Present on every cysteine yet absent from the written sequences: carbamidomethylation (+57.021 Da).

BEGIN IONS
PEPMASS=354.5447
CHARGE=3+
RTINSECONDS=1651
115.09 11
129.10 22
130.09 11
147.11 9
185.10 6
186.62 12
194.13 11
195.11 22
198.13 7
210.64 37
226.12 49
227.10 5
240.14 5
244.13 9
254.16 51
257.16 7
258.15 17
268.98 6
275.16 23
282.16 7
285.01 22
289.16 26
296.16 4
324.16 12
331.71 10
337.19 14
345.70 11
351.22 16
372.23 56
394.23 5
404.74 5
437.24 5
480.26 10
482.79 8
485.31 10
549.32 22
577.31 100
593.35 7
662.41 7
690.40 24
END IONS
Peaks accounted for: 147.11 (y1), 372.23 (y3), 186.62 (y3++), 485.31 (y4), 404.74 (y7++), 482.79 (y8++), 254.16 (b2), 351.22 (b3), 577.31 (b5), 289.16 (b5++), 690.40 (b6), 345.70 (b6++), 394.23 (b7++), 129.10 (y1-H2O), 130.09 (y1-NH3), 257.16 (y2-H2O), 258.15 (y2-NH3), 337.19 (b6-NH3++), 549.32 (a5), 662.41 (a6), 195.11 (int. PP), 198.13 (int. PQ-CO), 226.12 (int. PQ), 227.10 (int. PE), 324.16 (int. PPE), 437.24 (int. PPEL), 480.26 (int. RPPE)
Proposed peptide: PRPPELPQK, 0.99
Molecular formula: C48H80N14O13
Intensity explained: 77%
Stretches of unproven order: P4-E5

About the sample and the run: In terms of species, the sample is from Homo sapiens. The digesting enzyme was trypsin. MS2 fragmentation method: HCD.